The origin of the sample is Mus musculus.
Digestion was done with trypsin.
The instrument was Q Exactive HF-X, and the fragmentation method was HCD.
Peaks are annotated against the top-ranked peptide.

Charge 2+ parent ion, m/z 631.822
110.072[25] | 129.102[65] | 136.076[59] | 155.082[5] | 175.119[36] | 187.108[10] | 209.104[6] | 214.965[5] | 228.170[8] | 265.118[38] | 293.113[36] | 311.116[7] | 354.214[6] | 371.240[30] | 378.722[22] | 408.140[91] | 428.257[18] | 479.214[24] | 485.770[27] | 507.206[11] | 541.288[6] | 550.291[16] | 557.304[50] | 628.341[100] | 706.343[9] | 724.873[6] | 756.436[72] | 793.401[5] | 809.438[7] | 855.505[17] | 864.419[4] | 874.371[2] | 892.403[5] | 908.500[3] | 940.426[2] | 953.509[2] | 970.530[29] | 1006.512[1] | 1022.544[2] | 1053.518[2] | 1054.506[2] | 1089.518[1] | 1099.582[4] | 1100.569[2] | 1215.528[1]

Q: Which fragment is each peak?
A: 175.119 -> y1 +R | 371.240 -> y3 +PV | 557.304 -> y5 +GE | 628.341 -> y6 +A | 756.436 -> y7 +K | 378.722 -> y7 2+ | 855.505 -> y8 +V | 428.257 -> y8 2+ | 970.530 -> y9 +D | 485.770 -> y9 2+ | 1099.582 -> y10 +E | 550.291 -> y10 2+ | 293.113 -> b2 +YE | 408.140 -> b3 +D | 507.206 -> b4 +V | 706.343 -> b6 +KA | 892.403 -> b8 +GE | 354.214 -> y3-NH3 | 953.509 -> y9-NH3 | 541.288 -> y10-H2O 2+ | 265.118 -> a2 | 479.214 -> a4 | 228.170 -> int(VK) | 136.076 -> imm. Y

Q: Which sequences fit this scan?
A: YEDVKAGEPVR [99%]

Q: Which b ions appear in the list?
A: b2, b3, b4, b6 and b8.

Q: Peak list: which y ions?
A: y1, y3, y5, y6, y7, y8, y9 and y10.